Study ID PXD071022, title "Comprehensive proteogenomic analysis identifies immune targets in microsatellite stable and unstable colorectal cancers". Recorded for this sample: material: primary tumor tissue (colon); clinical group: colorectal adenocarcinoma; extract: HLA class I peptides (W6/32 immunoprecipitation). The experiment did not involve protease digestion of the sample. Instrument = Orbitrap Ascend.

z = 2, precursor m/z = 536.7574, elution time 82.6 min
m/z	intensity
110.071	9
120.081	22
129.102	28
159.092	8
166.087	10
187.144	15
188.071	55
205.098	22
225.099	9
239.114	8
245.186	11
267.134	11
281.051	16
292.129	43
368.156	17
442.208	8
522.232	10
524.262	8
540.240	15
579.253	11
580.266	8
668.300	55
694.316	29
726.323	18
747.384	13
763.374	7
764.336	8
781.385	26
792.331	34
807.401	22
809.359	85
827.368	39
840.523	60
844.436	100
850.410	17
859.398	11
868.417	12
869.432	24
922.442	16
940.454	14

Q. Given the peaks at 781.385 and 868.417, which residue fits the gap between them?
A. The interval measures 87.032 and matches serine (S), residue mass 87.032.

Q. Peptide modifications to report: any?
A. The answer is no.

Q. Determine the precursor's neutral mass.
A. 1071.500 Da = 2 × (m/z − 1.00728).

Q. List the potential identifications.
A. {"SHDSIQISW": "99%"}

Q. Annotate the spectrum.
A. {"immonium H": 110.071, "immonium W": 159.092, "y1": 205.098, "b2": 225.099, "y2": 292.129, "b5-H2O": 522.232, "b5": 540.240, "b6": 668.300, "b7-H2O": 763.374, "b7": 781.385, "b8-H2O": 850.410, "b8": 868.417}